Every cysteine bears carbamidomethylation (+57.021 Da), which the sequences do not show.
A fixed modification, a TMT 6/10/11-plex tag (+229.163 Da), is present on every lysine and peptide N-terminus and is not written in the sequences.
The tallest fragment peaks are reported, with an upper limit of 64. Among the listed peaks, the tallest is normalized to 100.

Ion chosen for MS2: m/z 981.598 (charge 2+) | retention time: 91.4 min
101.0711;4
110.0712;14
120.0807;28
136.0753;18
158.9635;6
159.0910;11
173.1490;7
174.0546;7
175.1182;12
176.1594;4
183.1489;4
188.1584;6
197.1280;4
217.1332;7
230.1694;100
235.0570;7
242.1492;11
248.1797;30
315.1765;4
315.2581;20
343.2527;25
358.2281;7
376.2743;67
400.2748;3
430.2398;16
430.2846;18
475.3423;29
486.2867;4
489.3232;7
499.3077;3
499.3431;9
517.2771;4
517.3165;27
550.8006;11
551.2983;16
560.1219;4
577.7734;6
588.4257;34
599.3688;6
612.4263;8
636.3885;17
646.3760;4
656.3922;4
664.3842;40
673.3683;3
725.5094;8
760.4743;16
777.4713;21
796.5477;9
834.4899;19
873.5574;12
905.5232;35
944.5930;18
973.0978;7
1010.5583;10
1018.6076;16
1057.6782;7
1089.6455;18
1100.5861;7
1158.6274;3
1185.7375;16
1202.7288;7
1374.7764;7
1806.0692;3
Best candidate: LSSFIGAIAIGDLVK (0.99)
Modified residues: only the fixed ones | Molecular formula: C86[13C]8H158N18[15N]2O24 | Theoretical neutral mass: 1961.1967 Da | Backbone bonds with an ion: 13 of 14 | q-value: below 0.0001 | Protein: T-complex protein 1 subunit beta (Cct2, P80314) | Residues: 26-40 | Measured neutral mass: 1961.181 Da | Order taken from the database: G11-D12
Ions assigned: y1 at 376.2743 | y2 at 475.3423 | y3 at 588.4257 | y5 at 760.4743 | y6 at 873.5574 | y7 at 944.5930 | y8 at 1057.6782 | y10 at 1185.7375 | b1 at 343.2527 | b2 at 430.2846 | b3 at 517.3165 | b4 at 664.3842 | b5 at 777.4713 | b6 at 834.4899 | b7 at 905.5232 | b8 at 1018.6076 | b9 at 1089.6455 | b10 at 1202.7288 | b12 at 1374.7764 | b3-H2O at 499.3077 | b4-H2O at 646.3760 | a1 at 315.2581 | a3 at 489.3232 | a4 at 636.3885 | parent-NH3²⁺ at 973.0978 | int IGA at 242.1492 | imm. F at 120.0807 | intact tag at 230.1694

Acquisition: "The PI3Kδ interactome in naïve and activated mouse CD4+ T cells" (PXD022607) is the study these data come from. This sample is of Mus musculus origin. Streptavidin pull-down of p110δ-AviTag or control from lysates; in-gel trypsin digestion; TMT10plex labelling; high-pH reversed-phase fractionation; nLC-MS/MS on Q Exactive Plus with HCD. Protein digestion was performed with trypsin. Setup: Q Exactive Plus, HCD.